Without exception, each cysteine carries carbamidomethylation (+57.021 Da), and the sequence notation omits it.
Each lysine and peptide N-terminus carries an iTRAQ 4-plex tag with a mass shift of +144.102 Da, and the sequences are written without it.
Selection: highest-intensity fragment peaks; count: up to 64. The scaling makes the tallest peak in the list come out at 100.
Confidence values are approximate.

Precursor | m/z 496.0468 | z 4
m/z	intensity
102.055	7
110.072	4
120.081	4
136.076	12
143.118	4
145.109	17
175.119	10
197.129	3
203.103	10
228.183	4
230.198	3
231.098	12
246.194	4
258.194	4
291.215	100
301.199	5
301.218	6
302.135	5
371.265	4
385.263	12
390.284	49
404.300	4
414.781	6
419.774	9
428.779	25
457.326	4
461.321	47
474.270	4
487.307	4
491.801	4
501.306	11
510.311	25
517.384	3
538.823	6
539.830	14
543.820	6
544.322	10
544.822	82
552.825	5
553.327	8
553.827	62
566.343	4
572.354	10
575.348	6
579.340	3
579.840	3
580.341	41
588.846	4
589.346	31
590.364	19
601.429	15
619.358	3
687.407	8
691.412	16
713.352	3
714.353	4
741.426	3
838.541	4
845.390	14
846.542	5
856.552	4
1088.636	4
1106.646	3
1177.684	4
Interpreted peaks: 291.215 = y1 +K, 390.284 = y2 +V, 461.321 = y3 +A, 590.364 = y4 +E, 691.412 = y5 +T, 258.194 = b1 +L, 601.429 = b3 +AK, 301.218 = b3 2+, 385.263 = b5 2+ +PA, 856.552 = b6 +S, 428.779 = b6 2+, 510.311 = b7 2+ +Y, 1106.646 = b8 +S, 553.827 = b8 2+, 1177.684 = b9 +A, 589.346 = b9 2+, 572.354 = y4-H2O, 838.541 = b6-H2O, 419.774 = b6-H2O 2+, 501.306 = b7-H2O 2+, 1088.636 = b8-H2O, 544.822 = b8-H2O 2+, 580.341 = b9-H2O 2+, 687.407 = b11-H2O 2+, 230.198 = a1, 203.103 = int. TE-CO, 231.098 = int. TE, 302.135 = int. TEA, 102.055 = imm E, 136.076 = imm Y, 145.109 = intact tag
Suggested sequence: LAKPASYSAITEAVK [0.99]
PTMs: only the fixed ones; Elemental formula: C82[13C]9H153N20[15N]3O25; Theoretical neutral mass: 1980.1621 Da; Backbone bonds with an ion: 12 of 14; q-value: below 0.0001; Protein: Glyceraldehyde-3-phosphate dehydrogenase, testis-specific (Gapdhs, Q64467); Residues: 353-367; Stretches of unproven order: A2-K3, P4-A5

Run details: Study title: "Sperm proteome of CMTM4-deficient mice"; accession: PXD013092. The sample was taken from Mus musculus. Sample details: material: sperm; itraq mix: Cmtm4 knockout and wild type. The peptides come from proteins digested with trypsin. Instrument = Q Exactive.